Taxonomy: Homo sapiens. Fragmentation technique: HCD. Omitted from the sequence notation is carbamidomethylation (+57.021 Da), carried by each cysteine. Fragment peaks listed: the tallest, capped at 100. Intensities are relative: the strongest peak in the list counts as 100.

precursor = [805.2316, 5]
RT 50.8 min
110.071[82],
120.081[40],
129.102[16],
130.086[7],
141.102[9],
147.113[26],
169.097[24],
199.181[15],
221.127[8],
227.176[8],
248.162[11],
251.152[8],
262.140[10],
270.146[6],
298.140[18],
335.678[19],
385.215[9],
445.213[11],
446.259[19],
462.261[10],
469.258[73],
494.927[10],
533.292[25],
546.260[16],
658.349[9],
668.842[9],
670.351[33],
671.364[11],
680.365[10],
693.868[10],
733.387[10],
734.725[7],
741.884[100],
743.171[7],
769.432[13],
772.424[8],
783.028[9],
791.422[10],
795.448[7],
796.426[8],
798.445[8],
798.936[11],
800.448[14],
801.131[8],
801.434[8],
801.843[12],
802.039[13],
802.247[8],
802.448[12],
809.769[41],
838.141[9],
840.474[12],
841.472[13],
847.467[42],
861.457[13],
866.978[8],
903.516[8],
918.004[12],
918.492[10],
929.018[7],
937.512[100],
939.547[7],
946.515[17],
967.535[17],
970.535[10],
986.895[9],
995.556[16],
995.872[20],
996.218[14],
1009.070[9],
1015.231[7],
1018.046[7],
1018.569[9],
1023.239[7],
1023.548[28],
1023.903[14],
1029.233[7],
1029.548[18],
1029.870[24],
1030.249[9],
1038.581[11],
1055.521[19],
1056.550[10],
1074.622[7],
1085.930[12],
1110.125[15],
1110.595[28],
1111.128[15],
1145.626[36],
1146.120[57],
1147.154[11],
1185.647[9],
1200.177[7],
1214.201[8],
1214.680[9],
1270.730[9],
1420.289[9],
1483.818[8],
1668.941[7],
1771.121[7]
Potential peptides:
- (ac)-RVDPVNFKLLSHCLLVTLAAHLPAEFTPAVHASLDK (confidence 0.90)
PTMs: acetylation on the N-terminus
Chemical formula: C184H293N49O50S
Theoretical neutral mass: 4021.1612 Da
Precursor error: -9.8 ppm
Bond coverage: 20 of 35
Protein's organism: Homo sapiens
Precursor neutral mass: 4021.122 Da
Order not fixed by the main ion series: R1-L14, P23-A24, S33-L34
Fragment assignments:
  741.884 y14²⁺
  937.512 y9
  110.071 immonium H
  469.258 y9²⁺
  1146.120 b20²⁺ isotope
  847.467 b22³⁺
  809.769 b21³⁺
  120.081 immonium F
  1145.626 b20²⁺
  670.351 y6
  147.113 y1
  533.292 y5
  169.097 internal PA
  335.678 y6²⁺
  298.140 internal PAE
  946.515 b25³⁺
  967.535 b16²⁺
  995.556 b26³⁺
  129.102 y1-H2O
  546.260 internal PAEFT
  199.181 internal LL-CO
  1110.125 b19²⁺
  802.039 prec-NH3⁵⁺ isotope
  769.432 y7
  861.457 b14²⁺
  841.472 y8 isotope
  918.004 b15²⁺
  802.448 prec-NH3⁵⁺ 3rd isotope
  801.843 prec-NH3⁵⁺
  840.474 y8
  494.927 y14³⁺
  462.261 y4
  262.140 y2
  1270.730 b22²⁺
  385.215 y7²⁺
  1185.647 y11
  141.102 internal PA-CO
  1009.070 b17-H2O²⁺
  251.152 internal HL
  227.176 internal LL
  903.516 b24³⁺
  1483.818 b26-H2O²⁺
  802.247 prec-NH3⁵⁺ 2nd isotope
  1074.622 b18²⁺
  1029.233 b27³⁺
  1018.046 b17²⁺
  130.086 y1-NH3
  270.146 internal TPA